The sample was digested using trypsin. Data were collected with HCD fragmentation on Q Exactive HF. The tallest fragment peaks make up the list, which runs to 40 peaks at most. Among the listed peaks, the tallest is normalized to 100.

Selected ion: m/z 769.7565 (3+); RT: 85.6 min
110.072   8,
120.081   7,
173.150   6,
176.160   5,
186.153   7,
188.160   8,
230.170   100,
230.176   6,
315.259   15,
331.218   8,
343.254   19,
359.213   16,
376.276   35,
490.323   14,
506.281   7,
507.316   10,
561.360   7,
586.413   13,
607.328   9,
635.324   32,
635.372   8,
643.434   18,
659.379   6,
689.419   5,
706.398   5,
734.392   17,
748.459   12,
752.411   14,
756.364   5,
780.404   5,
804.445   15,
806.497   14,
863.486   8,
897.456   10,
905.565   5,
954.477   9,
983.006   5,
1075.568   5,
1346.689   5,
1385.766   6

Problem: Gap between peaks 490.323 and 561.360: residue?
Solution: The interval measures 71.037 and matches alanine (A), residue mass 71.037.

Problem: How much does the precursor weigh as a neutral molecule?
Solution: The value is 2306.248 Da, the product of (m/z − 1.00728) and 3.

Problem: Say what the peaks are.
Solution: y1 376.276, y2 507.316, y3 635.372, y4 748.459, y5 863.486, y9^2 659.379, y11^2 752.411, y15^2 983.006, b1 343.254, b2 490.323, b3 561.360, b4 689.419, b5 804.445, b12^2 780.404, a1 315.259, imm F 120.081, tag ion 230.170

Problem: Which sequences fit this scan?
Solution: (+229.16)-IFAQDGEGQRIDIQMK(+229.16)
ID confidence: very high

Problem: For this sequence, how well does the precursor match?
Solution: Taking 769.7559 as the calculated m/z, the error equals +0.8 ppm.

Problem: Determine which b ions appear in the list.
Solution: b1, b2, b3, b4, b5 and b12.